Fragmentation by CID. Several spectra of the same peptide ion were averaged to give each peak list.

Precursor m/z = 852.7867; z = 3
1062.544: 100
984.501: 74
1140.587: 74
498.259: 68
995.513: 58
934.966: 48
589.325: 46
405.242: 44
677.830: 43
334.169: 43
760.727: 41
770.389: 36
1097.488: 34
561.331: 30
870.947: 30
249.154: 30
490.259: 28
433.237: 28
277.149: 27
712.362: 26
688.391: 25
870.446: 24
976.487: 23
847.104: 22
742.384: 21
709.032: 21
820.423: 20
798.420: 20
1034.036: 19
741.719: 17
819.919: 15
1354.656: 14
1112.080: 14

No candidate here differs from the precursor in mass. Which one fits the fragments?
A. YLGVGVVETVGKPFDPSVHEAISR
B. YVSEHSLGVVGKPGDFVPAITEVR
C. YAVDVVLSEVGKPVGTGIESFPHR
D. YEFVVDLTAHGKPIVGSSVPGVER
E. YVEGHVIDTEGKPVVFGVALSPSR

A, sequence YLGVGVVETVGKPFDPSVHEAISR. How many b and y ions does each candidate match? 20 for A, 2 for B, 3 for C, 0 for D and 1 for E.

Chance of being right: 99%
Annotated peaks: a_2 at 249.154, b_2 at 277.149, b_3 at 334.169, a_4 at 405.242, b_4 at 433.237, b_5 at 490.259, y_9 2+ at 498.259, a_6 at 561.331, b_6 at 589.325, y_12 2+ at 677.830, b_7 at 688.391, y_6 at 712.362, y_21 3+ at 741.719, y_22 3+ at 760.727, y_14 2+ at 770.389, y_23 3+ at 798.420, y_15 2+ at 819.919, y_15 2+ isotope at 820.423, prec-NH3 3+ at 847.104, y_16 2+ at 870.446, y_16 2+ isotope at 870.947, y_17 2+ at 934.966, y_18 2+ at 984.501, y_9 at 995.513, y_19 2+ at 1034.036, y_20 2+ at 1062.544, y_21 2+ at 1112.080, y_22 2+ at 1140.587, y_12 at 1354.656